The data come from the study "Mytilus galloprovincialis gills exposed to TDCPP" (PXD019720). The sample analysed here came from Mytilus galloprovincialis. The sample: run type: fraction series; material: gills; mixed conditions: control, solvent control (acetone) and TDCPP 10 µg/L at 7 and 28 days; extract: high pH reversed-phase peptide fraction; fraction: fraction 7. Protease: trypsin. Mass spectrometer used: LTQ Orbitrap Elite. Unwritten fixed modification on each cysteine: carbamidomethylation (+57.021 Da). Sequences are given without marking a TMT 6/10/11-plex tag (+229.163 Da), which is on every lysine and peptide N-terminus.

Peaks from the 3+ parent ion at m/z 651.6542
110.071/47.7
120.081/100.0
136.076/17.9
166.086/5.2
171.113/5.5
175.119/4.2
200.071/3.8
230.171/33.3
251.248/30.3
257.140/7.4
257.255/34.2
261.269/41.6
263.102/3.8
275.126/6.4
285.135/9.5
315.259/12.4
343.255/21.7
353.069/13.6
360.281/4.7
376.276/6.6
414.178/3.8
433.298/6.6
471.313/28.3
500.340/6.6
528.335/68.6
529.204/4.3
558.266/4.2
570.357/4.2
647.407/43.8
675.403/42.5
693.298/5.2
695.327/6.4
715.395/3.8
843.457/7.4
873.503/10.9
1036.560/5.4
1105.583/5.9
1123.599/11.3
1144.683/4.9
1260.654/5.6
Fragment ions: 120.081: immonium F, 528.335: b3, 110.071: immonium H, 647.407: a4, 675.403: b4, 230.171: cleaved tag, 471.313: b2, 343.255: b1, 136.076: immonium Y, 315.259: a1, 1123.599: b8, 873.503: b6, 285.135: internal HF, 257.140: internal HF-CO, 500.340: a3, 275.126: internal HH, 1105.583: b8-H2O, 1260.654: b9, 1036.560: b7, 693.298: y5, 166.086: y1, 263.102: y2-NH3, 414.178: internal HFE
Match: LQGFPTYSHHFENF 0.99
Calculated mass: 1951.9420 Da
Mass error: -0.6 ppm
Explained intensity: 73%
Bonds covered: 9 of 13
From protein: NAD(P)H oxidase (H2O2-forming) (MGAL_10B090349, A0A8B6GX76)
Residues: 1558-1571
Organism: Mytilus galloprovincialis
Precursor neutral mass: 1951.941 Da